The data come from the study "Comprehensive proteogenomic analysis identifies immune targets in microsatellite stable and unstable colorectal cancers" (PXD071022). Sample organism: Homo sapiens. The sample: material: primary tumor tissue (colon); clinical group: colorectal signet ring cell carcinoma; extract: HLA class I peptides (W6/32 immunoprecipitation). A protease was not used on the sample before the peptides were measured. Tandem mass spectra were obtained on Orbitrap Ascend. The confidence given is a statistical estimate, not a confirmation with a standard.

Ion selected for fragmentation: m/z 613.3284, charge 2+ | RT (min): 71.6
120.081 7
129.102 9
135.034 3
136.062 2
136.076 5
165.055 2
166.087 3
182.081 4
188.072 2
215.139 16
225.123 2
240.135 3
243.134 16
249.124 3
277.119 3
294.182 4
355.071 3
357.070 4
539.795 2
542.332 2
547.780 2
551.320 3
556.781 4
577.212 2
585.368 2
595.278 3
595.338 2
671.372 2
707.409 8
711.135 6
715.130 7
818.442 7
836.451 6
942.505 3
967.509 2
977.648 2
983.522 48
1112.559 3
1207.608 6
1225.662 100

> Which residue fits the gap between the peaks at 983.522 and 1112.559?
A residue mass of 129.043, that of glutamate (E), matches the observed gap of 129.037.

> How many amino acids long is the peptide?
Number of residues: 10.

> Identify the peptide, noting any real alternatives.
LEFEGVKEKF (near certain)

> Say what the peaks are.
imm F = 120.081; y1+ = 166.087; a2+ = 215.139; b2-H2O+ = 225.123; b2+ = 243.134; int(EF-CO) = 249.124; int(EF) = 277.119; y2+ = 294.182; y9-H2O++ = 547.780; y4+ = 551.320; y9++ = 556.781; y6+ = 707.409; y7-H2O+ = 818.442; y7+ = 836.451; y8+ = 983.522; y9+ = 1112.559

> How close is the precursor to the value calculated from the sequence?
Calculated m/z 613.3268 implies an error of +2.6 ppm.

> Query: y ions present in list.
y1, y2, y4, y6, y7, y8 and y9.